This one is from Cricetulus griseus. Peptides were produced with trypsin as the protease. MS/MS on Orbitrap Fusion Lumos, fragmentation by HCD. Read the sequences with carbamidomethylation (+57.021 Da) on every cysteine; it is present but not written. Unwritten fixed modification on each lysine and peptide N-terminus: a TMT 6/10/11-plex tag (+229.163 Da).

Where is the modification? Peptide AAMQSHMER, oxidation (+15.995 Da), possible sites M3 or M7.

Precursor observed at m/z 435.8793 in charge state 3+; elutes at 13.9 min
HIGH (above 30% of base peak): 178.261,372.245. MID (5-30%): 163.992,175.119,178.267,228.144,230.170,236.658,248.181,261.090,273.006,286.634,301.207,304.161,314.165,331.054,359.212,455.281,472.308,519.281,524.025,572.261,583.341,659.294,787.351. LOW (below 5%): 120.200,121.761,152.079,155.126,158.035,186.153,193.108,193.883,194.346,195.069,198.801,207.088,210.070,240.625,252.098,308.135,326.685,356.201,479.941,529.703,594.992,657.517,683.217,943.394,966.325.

M3 bears the modification, and the peptide is AAM(ox)QSHMER. For y4++ at 286.634, y4 at 572.261 and y5 at 659.294, M3 gives a match and placement on M7 gives none.

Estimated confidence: 99%
Peak assignments: 175.119 = y1, 230.170 = intact tag, 286.634 = y4++, 301.207 = b1, 304.161 = y2, 372.245 = b2, 455.281 = b3-CH4SO, 519.281 = b3, 572.261 = y4, 583.341 = b4-CH4SO, 659.294 = y5, 787.351 = y6